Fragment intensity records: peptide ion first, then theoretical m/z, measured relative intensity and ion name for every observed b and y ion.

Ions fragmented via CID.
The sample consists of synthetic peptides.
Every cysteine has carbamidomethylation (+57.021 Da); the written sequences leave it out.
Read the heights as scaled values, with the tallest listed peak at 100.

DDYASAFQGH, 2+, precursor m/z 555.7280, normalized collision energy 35
1. 156.077 / 1 y1
2. 213.098 / 8 y2
3. 231.061 / 7 b2
4. 280.135 / 1 y5^2
5. 341.157 / 11 y3
6. 359.169 / 1 y7^2
7. 394.124 / 36 b3
8. 440.701 / 23 y8^2
9. 465.162 / 51 b4
10. 488.225 / 53 y4
11. 498.215 / 4 y9^2
12. 559.262 / 1 y5
13. 623.231 / 22 b6
14. 646.294 / 100 y6
15. 717.331 / 60 y7
16. 770.299 / 12 b7
17. 880.395 / 20 y8
18. 898.358 / 8 b8
19. 955.379 / 3 b9
20. 995.422 / 1 y9

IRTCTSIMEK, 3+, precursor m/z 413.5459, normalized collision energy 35
1. 135.600 / 1 b2^2
2. 147.113 / 5 y1
3. 186.124 / 1 b3^2
4. 204.102 / 2 y3^2
5. 260.644 / 12 y4^2
6. 266.139 / 8 b4^2
7. 270.192 / 14 b2
8. 276.155 / 5 y2
9. 304.160 / 15 y5^2
10. 316.663 / 28 b5^2
11. 354.683 / 6 y6^2
12. 360.179 / 36 b6^2
13. 371.240 / 14 b3
14. 407.196 / 100 y3
15. 416.721 / 1 b7^2
16. 434.699 / 1 y7^2
17. 482.241 / 3 b8^2
18. 485.223 / 20 y8^2
19. 520.280 / 69 y4
20. 531.271 / 9 b4
21. 546.762 / 7 b9^2
22. 563.273 / 19 y9^2
23. 607.312 / 60 y5
24. 632.318 / 11 b5
25. 708.360 / 8 y6
26. 719.350 / 12 b6
27. 832.435 / 3 b7

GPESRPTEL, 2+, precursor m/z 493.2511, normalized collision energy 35
1. 155.081 / 7 b2
2. 261.145 / 3 y2
3. 264.132 / 1 b5^2
4. 284.124 / 12 b3
5. 308.177 / 1 y5^2
6. 312.659 / 1 b6^2
7. 351.693 / 1 y6^2
8. 362.192 / 1 y3
9. 363.182 / 3 b7^2
10. 371.156 / 4 b4
11. 416.214 / 1 y7^2
12. 427.704 / 100 b8^2
13. 459.245 / 60 y4
14. 464.740 / 20 y8^2
15. 527.257 / 68 b5
16. 615.346 / 13 y5
17. 624.310 / 2 b6
18. 702.378 / 41 y6
19. 725.358 / 14 b7
20. 831.421 / 22 y7
21. 854.400 / 20 b8
22. 928.473 / 1 y8

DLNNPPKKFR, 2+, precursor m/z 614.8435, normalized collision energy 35
1. 175.119 / 1 y1
2. 229.118 / 8 b2
3. 322.187 / 10 y2
4. 338.219 / 3 y5^2
5. 343.161 / 5 b3
6. 386.745 / 21 y6^2
7. 390.206 / 1 b7^2
8. 443.767 / 12 y7^2
9. 450.282 / 10 y3
10. 454.253 / 1 b8^2
11. 457.204 / 10 b4
12. 500.788 / 26 y8^2
13. 527.788 / 1 b9^2
14. 554.257 / 4 b5
15. 557.330 / 68 y9^2
16. 578.377 / 3 y4
17. 651.310 / 1 b6
18. 675.430 / 21 y5
19. 772.483 / 100 y6
20. 779.405 / 1 b7
21. 886.526 / 13 y7
22. 907.500 / 4 b8
23. 1000.569 / 4 y8
24. 1054.568 / 4 b9
25. 1113.653 / 1 y9

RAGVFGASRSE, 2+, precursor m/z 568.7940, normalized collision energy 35
1. 228.146 / 4 b2
2. 235.092 / 15 y2
3. 266.156 / 1 b5^2
4. 285.167 / 3 b3
5. 294.666 / 1 b6^2
6. 330.185 / 2 b7^2
7. 377.180 / 1 y7^2
8. 384.235 / 18 b4
9. 391.194 / 4 y3
10. 426.714 / 2 y8^2
11. 451.751 / 100 b9^2
12. 455.225 / 2 y9^2
13. 478.226 / 9 y4
14. 490.743 / 1 y10^2
15. 495.267 / 30 b10^2
16. 531.304 / 32 b5
17. 549.263 / 7 y5
18. 588.325 / 17 b6
19. 606.284 / 22 y6
20. 659.362 / 49 b7
21. 746.394 / 34 b8
22. 753.353 / 30 y7
23. 852.421 / 7 y8
24. 902.495 / 1 b9
25. 909.442 / 34 y9
26. 980.480 / 48 y10
27. 989.528 / 1 b10

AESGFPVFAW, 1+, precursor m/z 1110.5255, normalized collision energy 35
1. 345.140 / 1 b4
2. 423.203 / 3 y3
3. 492.209 / 5 b5
4. 522.271 / 1 y4
5. 589.262 / 2 b6
6. 619.324 / 100 y5
7. 688.330 / 35 b7
8. 766.392 / 7 y6
9. 823.414 / 4 y7
10. 835.398 / 39 b8
11. 906.436 / 89 b9
12. 910.446 / 14 y8
13. 1039.488 / 1 y9